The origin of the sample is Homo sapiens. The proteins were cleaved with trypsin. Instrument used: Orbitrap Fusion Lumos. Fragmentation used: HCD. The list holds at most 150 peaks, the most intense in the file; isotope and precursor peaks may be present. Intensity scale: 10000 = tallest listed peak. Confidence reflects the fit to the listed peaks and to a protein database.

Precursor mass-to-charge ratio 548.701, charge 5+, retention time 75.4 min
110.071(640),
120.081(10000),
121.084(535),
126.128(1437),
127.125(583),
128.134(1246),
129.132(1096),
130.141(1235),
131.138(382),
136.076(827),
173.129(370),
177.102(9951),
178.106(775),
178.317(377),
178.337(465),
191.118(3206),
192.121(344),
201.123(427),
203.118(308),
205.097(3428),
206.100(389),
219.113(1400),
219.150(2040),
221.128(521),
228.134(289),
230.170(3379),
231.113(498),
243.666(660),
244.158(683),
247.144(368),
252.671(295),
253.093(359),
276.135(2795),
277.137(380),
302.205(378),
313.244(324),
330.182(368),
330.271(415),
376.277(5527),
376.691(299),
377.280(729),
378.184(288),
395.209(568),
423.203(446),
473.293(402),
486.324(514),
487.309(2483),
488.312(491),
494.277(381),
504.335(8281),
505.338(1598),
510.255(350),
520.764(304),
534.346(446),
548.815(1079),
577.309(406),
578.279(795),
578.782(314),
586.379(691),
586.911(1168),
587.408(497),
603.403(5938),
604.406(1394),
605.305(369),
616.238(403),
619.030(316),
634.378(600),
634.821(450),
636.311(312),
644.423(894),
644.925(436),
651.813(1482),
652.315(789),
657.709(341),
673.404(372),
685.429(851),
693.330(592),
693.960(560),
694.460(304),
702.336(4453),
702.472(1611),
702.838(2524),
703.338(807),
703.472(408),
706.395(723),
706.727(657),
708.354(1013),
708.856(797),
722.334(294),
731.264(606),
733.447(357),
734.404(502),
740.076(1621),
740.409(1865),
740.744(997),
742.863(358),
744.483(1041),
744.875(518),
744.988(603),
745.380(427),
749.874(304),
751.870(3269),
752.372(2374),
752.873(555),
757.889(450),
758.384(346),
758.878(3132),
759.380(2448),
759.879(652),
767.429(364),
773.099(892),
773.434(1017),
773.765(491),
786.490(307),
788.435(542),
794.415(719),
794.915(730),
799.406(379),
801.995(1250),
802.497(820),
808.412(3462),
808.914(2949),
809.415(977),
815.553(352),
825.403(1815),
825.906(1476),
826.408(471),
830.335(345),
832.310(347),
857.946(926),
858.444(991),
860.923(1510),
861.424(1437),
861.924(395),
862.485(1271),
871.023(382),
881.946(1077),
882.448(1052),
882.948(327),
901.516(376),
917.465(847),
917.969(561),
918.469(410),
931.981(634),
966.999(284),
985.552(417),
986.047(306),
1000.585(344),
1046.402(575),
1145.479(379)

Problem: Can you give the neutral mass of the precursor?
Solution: With 1.00728 as the proton mass, (m/z − 1.00728) × 5 = 2738.469 Da.

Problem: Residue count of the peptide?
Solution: Number of residues: 20.

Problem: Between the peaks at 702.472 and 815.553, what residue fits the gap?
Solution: Subtraction gives 113.081, which matches the residue mass of leucine or isoleucine (L/I) (113.084).

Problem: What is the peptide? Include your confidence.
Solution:
#1 GFAFVTFDDHDTVDK[TMT6plex]IVVQK[TMT6plex], 99%

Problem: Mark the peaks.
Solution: y1 = 376.277, y2 = 504.335, y2++ = 252.671, y3 = 603.403, y3++ = 302.205, y4 = 702.472, y5 = 815.553, y6++ = 586.911, y7++ = 644.423, y8++ = 693.960, y9++ = 744.483, y10++ = 801.995, y12+++ = 619.030, y13++ = 985.552, y14+++ = 706.395, y15+++ = 740.076, y16+++ = 773.099, b2 = 205.097, b3 = 276.135, b4 = 423.203, y2-H2O = 486.324, y2-NH3 = 487.309, y2-NH3++ = 244.158, y3-NH3 = 586.379, b6-H2O = 605.305, a2 = 177.102, a4 = 395.209, internal VT-CO = 173.129, internal FA-CO = 191.118, internal VT = 201.123, internal FA = 219.113, internal FV-CO = 219.150, internal VQ = 228.134, internal FV = 247.144, internal DH = 253.093, internal DK[TMT6plex] = 473.293, internal TVDK[TMT6plex] = 673.404, imm H = 110.071, imm F = 120.081, tag ion = 230.170, reporter = 126.128, reporter = 127.125, reporter = 128.134, reporter = 129.132, reporter = 130.141, reporter = 131.138, imm F isotope = 121.084, a2 isotope = 178.106, internal FA-CO isotope = 192.121, b2 isotope = 206.100, b3 isotope = 277.137, y1 isotope = 377.280, y2-NH3 isotope = 488.312, y2 isotope = 505.338, y6++ isotope = 587.408, y3 isotope = 604.406, y7++ isotope = 644.925, y8++ isotope = 694.460, y4 isotope = 703.472, y14+++ isotope = 706.727, y15+++ isotope = 740.409, y15+++ 2nd isotope = 740.744, y9++ isotope = 744.988, y16+++ isotope = 773.434, y16+++ 2nd isotope = 773.765, y10++ isotope = 802.497, y13++ isotope = 986.047

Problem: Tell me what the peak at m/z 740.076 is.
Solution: The peak at m/z 740.076 comes from y15+++, that is, the last 15 residues (TFDDHDTVDKIVVQK), charge 3+.

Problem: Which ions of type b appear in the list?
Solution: b2, b3 and b4.